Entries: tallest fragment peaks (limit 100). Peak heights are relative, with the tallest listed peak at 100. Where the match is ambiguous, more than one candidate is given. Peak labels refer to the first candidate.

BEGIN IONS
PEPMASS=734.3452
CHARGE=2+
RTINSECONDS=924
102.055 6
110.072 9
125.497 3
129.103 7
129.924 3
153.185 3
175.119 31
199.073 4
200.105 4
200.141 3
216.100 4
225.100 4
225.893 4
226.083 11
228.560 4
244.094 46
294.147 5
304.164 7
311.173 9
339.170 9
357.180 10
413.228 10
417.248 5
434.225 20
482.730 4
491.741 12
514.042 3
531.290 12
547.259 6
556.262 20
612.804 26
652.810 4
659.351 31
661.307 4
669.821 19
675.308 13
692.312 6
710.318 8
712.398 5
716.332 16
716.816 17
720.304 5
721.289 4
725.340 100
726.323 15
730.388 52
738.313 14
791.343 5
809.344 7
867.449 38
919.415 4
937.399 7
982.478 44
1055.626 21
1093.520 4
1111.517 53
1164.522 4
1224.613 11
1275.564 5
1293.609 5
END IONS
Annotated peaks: [(102.055, "a1+"), (110.072, "imm. H"), (175.119, "y1+"), (200.105, "AQ internal"), (216.100, "a2+"), (226.083, "b2-H2O+"), (244.094, "b2+"), (304.164, "y2+"), (339.170, "b3-H2O+"), (357.180, "b3+"), (417.248, "y3+"), (434.225, "y7++"), (482.730, "y8-H2O++"), (491.741, "y8++"), (531.290, "y4+"), (547.259, "y9-H2O++"), (556.262, "y9++"), (612.804, "y10++"), (659.351, "y5+"), (661.307, "y11-NH3++"), (669.821, "y11++"), (710.318, "a6+"), (720.304, "b6-H2O+"), (721.289, "b6-NH3+"), (725.340, "p-H2O++"), (730.388, "y6+"), (738.313, "b6+"), (791.343, "b7-H2O+"), (809.344, "b7+"), (867.449, "y7+"), (937.399, "b8+"), (982.478, "y8+"), (1093.520, "y9-H2O+"), (1111.517, "y9+"), (1164.522, "b10+"), (1224.613, "y10+"), (1275.564, "b11-H2O+")]
Possible identities: {"ENIEDHAQNLER": "very high, 99%"}
Monoisotopic mass: 1466.6750 Da | Precursor mass error: +0.6 ppm | Bond coverage: 11 of 11 | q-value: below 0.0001 | Neutral mass: 1466.676 Da

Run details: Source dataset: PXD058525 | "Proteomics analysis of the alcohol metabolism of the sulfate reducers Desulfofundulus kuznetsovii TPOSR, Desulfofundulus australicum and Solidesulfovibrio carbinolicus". Recorded for this sample: material: cells; genotype: wild type; treatment: electron donor: methanol; dose: 20 mM; medium: sulfate basal medium with cobalt and vitamin B12; time: mid-exponential phase. Protein cleavage by trypsin. The mass spectrometer used was Orbitrap Exploris 480, with HCD as the fragmentation method.